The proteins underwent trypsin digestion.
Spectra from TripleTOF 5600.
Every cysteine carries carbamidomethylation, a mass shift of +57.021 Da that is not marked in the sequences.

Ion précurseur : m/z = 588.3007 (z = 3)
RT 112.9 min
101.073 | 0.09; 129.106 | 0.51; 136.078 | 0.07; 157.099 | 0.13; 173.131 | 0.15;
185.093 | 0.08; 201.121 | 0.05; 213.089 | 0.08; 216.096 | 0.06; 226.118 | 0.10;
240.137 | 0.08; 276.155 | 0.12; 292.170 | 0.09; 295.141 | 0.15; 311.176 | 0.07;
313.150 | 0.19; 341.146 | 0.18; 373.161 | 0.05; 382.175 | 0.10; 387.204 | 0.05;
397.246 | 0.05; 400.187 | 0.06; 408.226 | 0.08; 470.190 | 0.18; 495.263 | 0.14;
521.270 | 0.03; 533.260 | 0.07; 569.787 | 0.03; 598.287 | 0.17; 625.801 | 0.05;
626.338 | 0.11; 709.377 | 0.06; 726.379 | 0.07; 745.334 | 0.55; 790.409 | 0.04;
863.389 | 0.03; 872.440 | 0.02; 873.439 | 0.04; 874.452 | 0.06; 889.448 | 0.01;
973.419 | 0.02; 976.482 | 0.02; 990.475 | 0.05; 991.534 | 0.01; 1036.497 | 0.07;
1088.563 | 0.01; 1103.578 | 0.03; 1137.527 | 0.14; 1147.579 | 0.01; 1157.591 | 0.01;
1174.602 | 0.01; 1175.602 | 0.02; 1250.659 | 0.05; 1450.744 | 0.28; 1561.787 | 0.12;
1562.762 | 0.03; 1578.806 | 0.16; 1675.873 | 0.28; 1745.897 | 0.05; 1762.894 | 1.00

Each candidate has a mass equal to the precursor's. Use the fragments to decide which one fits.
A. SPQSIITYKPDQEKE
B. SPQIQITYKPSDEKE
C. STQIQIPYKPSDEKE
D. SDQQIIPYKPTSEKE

The answer is A. b and y ions with a match: 12 for A, 6 for B, 2 for C and 2 for D.

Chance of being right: 99%
Peak identities: 276.16 y2 +KE, 533.26 y4 +QE, 745.33 y6 +PD, 873.44 y7 +K, 1036.50 y8 +Y, 1137.53 y9 +T, 1450.74 y12 +SII, 1578.81 y13 +Q, 1675.87 y14 +P, 185.09 b2 +SP, 313.15 b3 +Q, 400.19 b4 +S, 1561.79 y13-NH3, 295.14 b3-H2O, 382.18 b4-H2O, 495.26 b5-H2O, 709.38 b7-H2O, 872.44 b8-H2O, 157.10 a2, 1762.89 parent, 213.09 int(PD), 216.10 int(QS), 226.12 int(PQ), 341.15 int(PDQ), 470.19 int(PDQE), 598.29 int(PDQEK), 136.08 immonium Y